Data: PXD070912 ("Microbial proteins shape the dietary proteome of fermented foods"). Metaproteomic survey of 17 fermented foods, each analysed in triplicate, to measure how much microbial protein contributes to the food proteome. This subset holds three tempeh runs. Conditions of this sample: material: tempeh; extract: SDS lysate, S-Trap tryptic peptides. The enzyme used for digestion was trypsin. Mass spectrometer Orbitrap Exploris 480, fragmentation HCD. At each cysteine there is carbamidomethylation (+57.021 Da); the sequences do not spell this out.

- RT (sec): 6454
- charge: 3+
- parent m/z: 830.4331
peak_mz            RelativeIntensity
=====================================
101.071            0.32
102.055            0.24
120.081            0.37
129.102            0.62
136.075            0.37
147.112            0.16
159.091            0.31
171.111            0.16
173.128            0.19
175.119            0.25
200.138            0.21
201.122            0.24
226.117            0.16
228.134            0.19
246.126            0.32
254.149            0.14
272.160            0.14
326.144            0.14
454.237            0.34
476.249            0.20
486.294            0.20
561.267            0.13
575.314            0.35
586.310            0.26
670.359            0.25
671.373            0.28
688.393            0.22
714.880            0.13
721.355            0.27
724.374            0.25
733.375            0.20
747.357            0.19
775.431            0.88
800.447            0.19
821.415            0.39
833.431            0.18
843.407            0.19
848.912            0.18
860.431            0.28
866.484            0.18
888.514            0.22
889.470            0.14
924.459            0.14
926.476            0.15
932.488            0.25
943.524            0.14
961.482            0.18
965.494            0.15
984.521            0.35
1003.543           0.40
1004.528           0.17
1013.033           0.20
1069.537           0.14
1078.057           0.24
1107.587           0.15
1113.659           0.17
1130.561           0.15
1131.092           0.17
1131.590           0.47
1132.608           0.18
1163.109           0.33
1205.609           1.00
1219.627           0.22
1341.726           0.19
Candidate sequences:
- YNSPVWISNSPIQDISLVEATR: very high
Chemical formula: C111H173N29O36 | Explained intensity: 34% | Bonds covered: 12 of 21 | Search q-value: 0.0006 | Observed mass: 2488.277 Da | Residues the ladder does not order: Y1-V5, W6-I7, S8-N9, P11-I12, E19-T21
Assigned peaks: 101.071: imm. Q, 102.055: imm. E, 136.075: imm. Y, 159.091: imm. W, 175.119: y1, 476.249: y4, 561.267: b5, 575.314: y5, 671.373: y12^2, 688.393: y6, 714.880: y13^2, 775.431: y7, 843.407: b7-NH3, 860.431: b7, 888.514: y8, 1003.543: y9, 1131.590: y10, 1341.726: y12